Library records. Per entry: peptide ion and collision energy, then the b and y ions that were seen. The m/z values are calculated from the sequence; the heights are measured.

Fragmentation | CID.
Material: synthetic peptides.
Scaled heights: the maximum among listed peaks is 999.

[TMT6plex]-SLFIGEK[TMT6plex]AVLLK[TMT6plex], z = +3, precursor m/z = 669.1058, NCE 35
301.726 20 y3++
317.202 130 b1+
376.276 330 y1+
430.286 150 b2+
489.360 340 y2+
565.407 599 y6++
577.355 270 b3+
602.444 589 y3+
617.384 420 b7++
629.929 100 y7++
652.903 549 b8++
658.439 300 y8++
690.439 170 b4+
701.512 330 y4+
702.437 999 b9++
714.981 250 y9++
747.460 80 b5+
758.979 689 b10++
772.549 210 y5+
788.516 240 y10++
815.521 340 b11++
845.058 330 y11++
876.503 180 b6+
1304.798 20 b8+
1315.871 20 y8+
1403.866 20 b9+

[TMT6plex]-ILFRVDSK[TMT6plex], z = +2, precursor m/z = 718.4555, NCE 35
343.254 90 b1+
376.276 60 y1+
417.256 20 y5++
456.338 60 b2+
463.308 999 y2+
487.305 100 b6++
490.790 30 y6++
530.821 10 b7++
547.332 30 y7++
578.335 60 y3+
603.407 40 b3+
677.403 70 y4+
759.508 60 b4+
833.504 30 y5+
858.576 20 b5+
973.603 899 b6+
980.573 40 y6+
1060.635 40 b7+
1093.657 90 y7+

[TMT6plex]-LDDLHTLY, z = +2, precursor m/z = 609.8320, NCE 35
295.165 37 y2+
343.254 12 b1+
396.213 62 y3+
412.229 287 b5++
438.709 12 y7++
458.281 50 b2+
462.753 999 b6++
519.295 662 b7++
533.272 62 y4+
573.308 649 b3+
646.356 250 y5+
686.392 187 b4+
761.383 25 y6+
823.451 262 b5+
924.499 50 b6+

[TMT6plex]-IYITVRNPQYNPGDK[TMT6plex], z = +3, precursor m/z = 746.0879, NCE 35
343.254 250 b1+
376.276 999 y1+
488.313 250 b6++
506.318 125 b2+
545.335 125 b7++
619.402 125 b3+
645.377 749 y4+
657.890 125 b9++
720.449 250 b4+
739.422 125 b10++
759.420 125 y5+
796.443 375 b11++
809.431 125 y12++
844.970 375 b12++
865.973 125 y13++
922.483 250 y6+
930.994 874 b14++
947.505 874 y14++
1147.594 125 y8+

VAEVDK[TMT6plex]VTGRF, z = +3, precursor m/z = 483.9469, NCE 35
166.086 70 y1+
171.113 120 b2+
300.155 160 b3+
322.187 30 y2+
379.209 170 y3+
399.224 160 b4+
436.258 649 b6++
468.795 999 y6++
480.257 70 y4+
514.251 40 b5+
526.309 519 y7++
536.316 100 b8++
564.827 30 b9++
575.843 589 y8++
579.325 280 y5+
640.364 739 y9++
642.877 150 b10++
675.883 290 y10++
871.509 30 b6+

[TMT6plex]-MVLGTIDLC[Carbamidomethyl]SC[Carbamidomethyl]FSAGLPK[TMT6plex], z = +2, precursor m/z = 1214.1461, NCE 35
361.211 45 b1+
376.276 409 y1+
460.279 197 b2+
473.328 999 y2+
573.363 257 b3+
586.413 106 y3+
598.321 61 y9++
630.385 182 b4+
643.434 272 y4+
678.336 45 y10++
714.471 227 y5+
731.432 575 b5+
734.878 76 y11++
792.392 45 y12++
801.503 318 y6+
844.516 197 b6+
848.934 151 y13++
899.457 91 y14++
927.968 151 y15++
948.572 212 y7+
959.543 939 b7+
984.510 257 y16++
1034.044 182 y17++
1072.627 484 b8+
1108.602 303 y8+
1195.634 620 y9+
1232.658 136 b9+
1319.690 166 b10+
1355.665 363 y10+
1468.749 530 y11+
1479.721 166 b11+
1583.776 288 y12+
1626.789 136 b12+
1696.860 242 y13+
1713.821 182 b13+
1784.858 91 b14+
1797.908 76 y14+
1841.880 151 b15+
1854.929 166 y15+
1954.964 469 b16+
1968.013 91 y16+

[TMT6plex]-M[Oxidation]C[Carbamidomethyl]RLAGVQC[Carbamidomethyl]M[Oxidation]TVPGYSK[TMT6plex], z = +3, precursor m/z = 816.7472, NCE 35
376.276 20 y1+
390.726 70 y5++
440.260 10 y6++
463.308 50 y2+
581.307 20 b8++
626.371 30 y3+
644.317 10 y9++
661.322 20 b9++
683.393 50 y4+
693.337 10 b3+
708.347 10 y10++
734.840 60 b10++
757.881 30 y11++
780.445 999 y5+
785.364 140 b11++
786.392 90 y12++
821.910 20 y13++
834.898 430 b12++
877.459 20 b5+
879.514 50 y6+
911.935 10 b14++
980.561 30 y7+
993.467 10 b15++
1033.548 20 b7+
1036.983 30 b16++
1127.597 10 y8+
1161.607 20 b8+
1668.789 20 b12+

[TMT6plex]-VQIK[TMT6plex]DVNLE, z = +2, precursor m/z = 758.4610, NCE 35
329.239 70 b1+
457.297 80 b2+
464.323 70 b4++
473.774 30 y6++
521.837 999 b5++
570.381 60 b3+
571.371 140 b6++
628.392 490 b7++
684.934 330 b8++
927.639 20 b4+
946.541 70 y6+
1042.666 30 b5+
1059.625 50 y7+
1141.734 20 b6+
1187.683 70 y8+

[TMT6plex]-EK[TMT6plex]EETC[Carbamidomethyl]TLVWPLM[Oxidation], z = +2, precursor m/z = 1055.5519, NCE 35
376.190 210 y3+
562.269 240 y4+
618.321 50 b6++
661.338 20 y5+
668.845 70 b7++
716.471 80 b2+
725.387 270 b8++
774.921 999 b9++
867.960 719 b10++
875.470 30 y7+
876.449 10 y12++
916.487 170 b11++
973.029 250 b12++
974.556 100 b4+
1035.500 10 y8+
1075.604 10 b5+
1235.634 10 b6+
1336.682 30 b7+
1449.766 90 b8+
1548.834 460 b9+
1734.914 420 b10+

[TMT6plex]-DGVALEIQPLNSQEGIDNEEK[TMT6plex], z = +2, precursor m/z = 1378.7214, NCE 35
402.219 30 b2+
501.287 170 b3+
505.318 50 y2+
572.324 280 b4+
634.361 30 y3+
685.408 240 b5+
748.404 460 y4+
814.451 689 b6+
851.428 10 y13++
863.431 160 y5+
915.458 10 y14++
927.535 450 b7+
976.515 20 y6+
1033.536 360 y7+
1036.521 10 y16++
1055.593 929 b8+
1152.646 30 b9+
1162.579 120 y8+
1206.626 20 y20++
1265.730 100 b10+
1290.637 50 y9+
1379.773 20 b11+
1466.805 30 b12+
1491.712 170 y11+
1594.864 50 b13+
1604.797 40 y12+
1701.849 999 y13+
1723.906 140 b14+
1780.928 10 b15+
1829.908 100 y14+
1894.012 60 b16+
1942.992 140 y15+